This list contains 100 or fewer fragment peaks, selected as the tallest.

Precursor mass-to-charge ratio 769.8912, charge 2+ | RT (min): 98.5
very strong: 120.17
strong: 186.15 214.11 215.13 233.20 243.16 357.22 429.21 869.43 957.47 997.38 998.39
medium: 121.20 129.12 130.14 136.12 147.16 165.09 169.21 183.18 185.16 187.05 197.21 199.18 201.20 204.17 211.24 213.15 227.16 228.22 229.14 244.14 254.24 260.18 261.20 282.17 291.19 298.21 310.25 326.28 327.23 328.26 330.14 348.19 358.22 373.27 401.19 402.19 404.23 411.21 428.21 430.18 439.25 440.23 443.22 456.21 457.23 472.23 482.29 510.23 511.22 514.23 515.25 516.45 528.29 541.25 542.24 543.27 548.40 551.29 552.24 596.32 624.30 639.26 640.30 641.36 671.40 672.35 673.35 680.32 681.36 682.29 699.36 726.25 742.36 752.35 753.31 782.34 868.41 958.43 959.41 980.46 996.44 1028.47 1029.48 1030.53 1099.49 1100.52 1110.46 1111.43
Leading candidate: [Gln->pyro-Glu]-QAVFIESTEFLSGK 0.99
Mods: cyclisation to pyroglutamate on the N-terminus | Molecular formula: C71H107N15O23 | Calculated mass: 1537.7664 Da | Precursor mass error: +0.9 ppm | Share of listed intensity explained: 29% | Bonds covered: 11 of 13 | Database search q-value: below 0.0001 | Observed mass: 1537.768 Da | Residues whose order the peaks leave open: Q1-A2, S7-T8
Peak assignments: imm. F = 120.17, y1-18 = 129.12, y1 = 147.16, b2-18 = 165.09, b2 = 183.18, y2-18 = 186.15, y2 = 204.17, a3 = 254.24, b3 = 282.17, y3 = 291.19, a4 = 401.19, y4 = 404.23, b4-18 = 411.21, b4 = 429.21, a5 = 514.23, b5 = 542.24, y5 = 551.29, b6 = 671.40, y6 = 680.32, y8 = 868.41, y9 = 997.38, y10 = 1110.46

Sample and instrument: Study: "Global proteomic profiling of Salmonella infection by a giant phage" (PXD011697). organism=Salmonella phage SPN3US. The sample: material: cells; medium: M9CA medium with glucose. Digest: trypsin. The instrument in this experiment was Orbitrap Fusion Lumos. The fragment scans are low resolution (about ±0.5 m/z).